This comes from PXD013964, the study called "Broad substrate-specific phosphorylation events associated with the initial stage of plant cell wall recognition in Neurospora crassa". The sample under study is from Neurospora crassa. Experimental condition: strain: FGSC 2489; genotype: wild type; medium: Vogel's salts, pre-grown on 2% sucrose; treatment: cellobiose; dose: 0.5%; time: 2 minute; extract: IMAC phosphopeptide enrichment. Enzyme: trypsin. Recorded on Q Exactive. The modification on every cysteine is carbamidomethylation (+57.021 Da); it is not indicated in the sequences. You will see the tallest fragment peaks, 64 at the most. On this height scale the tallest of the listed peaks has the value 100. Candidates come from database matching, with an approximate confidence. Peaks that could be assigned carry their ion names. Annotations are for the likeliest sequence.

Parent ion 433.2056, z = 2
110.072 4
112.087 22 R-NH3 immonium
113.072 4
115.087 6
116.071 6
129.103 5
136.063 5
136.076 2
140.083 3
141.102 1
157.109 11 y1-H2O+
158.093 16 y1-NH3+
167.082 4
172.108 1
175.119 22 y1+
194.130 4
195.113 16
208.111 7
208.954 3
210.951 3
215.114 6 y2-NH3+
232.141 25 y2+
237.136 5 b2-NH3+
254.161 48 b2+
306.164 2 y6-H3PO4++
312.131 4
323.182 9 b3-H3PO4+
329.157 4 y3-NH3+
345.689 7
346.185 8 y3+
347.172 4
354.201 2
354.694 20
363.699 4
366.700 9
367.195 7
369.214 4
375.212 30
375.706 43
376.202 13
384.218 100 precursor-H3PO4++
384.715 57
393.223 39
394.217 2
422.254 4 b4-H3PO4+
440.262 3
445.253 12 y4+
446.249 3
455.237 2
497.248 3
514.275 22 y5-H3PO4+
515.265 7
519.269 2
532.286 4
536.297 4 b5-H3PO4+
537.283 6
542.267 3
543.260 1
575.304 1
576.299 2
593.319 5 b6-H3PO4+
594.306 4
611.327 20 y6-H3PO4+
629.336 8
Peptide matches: {"RPS[Phospho]VNGR": "secure"}
Modified residues: phosphorylation on S3; Monoisotopic mass: 864.3967 Da; Precursor error: -0.1 ppm; Explained intensity: 49%; From protein: Translation initiation factor eIF2B subunit delta (NCU01468, Q7RXW3); Protein positions: 109-115